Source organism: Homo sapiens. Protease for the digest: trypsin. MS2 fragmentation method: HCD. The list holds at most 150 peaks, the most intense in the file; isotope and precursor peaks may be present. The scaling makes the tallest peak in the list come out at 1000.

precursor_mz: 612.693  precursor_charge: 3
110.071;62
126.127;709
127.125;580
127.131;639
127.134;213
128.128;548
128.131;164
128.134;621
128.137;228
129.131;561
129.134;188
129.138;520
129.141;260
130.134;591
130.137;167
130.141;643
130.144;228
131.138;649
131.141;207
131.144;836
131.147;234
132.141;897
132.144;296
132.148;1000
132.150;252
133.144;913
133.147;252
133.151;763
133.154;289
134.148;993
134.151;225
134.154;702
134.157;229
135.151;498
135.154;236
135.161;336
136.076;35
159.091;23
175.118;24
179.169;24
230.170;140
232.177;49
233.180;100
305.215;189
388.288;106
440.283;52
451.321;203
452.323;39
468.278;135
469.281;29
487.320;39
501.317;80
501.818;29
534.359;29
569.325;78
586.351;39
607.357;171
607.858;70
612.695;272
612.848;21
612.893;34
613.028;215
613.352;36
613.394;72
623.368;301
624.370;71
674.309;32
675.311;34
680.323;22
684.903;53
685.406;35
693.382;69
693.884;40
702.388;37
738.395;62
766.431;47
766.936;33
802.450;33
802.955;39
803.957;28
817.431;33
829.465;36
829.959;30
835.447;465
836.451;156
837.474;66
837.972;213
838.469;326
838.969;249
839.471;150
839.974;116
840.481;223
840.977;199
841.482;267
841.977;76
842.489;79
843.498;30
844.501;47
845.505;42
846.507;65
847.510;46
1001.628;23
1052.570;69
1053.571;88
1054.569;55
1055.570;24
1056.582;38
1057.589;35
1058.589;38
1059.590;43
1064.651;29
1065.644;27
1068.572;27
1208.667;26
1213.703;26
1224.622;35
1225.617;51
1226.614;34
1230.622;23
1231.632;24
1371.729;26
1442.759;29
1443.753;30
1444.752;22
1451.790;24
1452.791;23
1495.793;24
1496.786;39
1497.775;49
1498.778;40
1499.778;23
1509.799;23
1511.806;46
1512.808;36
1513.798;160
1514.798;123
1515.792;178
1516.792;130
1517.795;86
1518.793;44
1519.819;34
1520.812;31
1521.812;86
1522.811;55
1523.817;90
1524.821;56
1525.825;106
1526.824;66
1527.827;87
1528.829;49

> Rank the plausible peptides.
  (tmtpro)-YTK(tmtpro)PN(deam)GDK(tmtpro) (0.99)

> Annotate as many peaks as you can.
reporter ion 126.127, reporter ion 127.125, reporter ion 127.131, reporter ion 127.134, reporter ion 128.128, reporter ion 128.131, reporter ion 128.134, reporter ion 128.137, reporter ion 129.131, reporter ion 129.134, reporter ion 129.138, reporter ion 129.141, reporter ion 130.134, reporter ion 130.137, reporter ion 130.141, reporter ion 130.144, reporter ion 131.138, reporter ion 131.141, reporter ion 131.144, reporter ion 131.147, reporter ion 132.141, reporter ion 132.144, reporter ion 132.148, reporter ion 132.150, reporter ion 133.144, reporter ion 133.147, reporter ion 133.151, reporter ion 133.154, reporter ion 134.148, reporter ion 134.151, reporter ion 134.154, reporter ion 134.157, reporter ion 135.151, reporter ion 135.154, reporter ion 135.161, Imm-Y 136.076, tag ion 305.215, a1+ 440.283, y1+ 451.321, y1+ isotope 452.323, b1+ 468.278, b1+ isotope 469.281, b3++ 501.317, b3++ isotope 501.818, b2+ 569.325, b5++ 607.357, b5++ isotope 607.858, parent+++ 612.695, parent+++ isotope 613.028, y3+ 623.368, y3+ isotope 624.370, y7++ 684.903, y7++ isotope 685.406, b7++ 693.382, b7++ isotope 693.884, y4+ 738.395, y5-H2O+ 817.431, y5+ 835.447, y5+ isotope 836.451, b3+ 1001.628, b5+ 1213.703

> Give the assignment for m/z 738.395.
m/z 738.395 is identified as y4+, representing the last 4 residues (NGDK), charge 1+.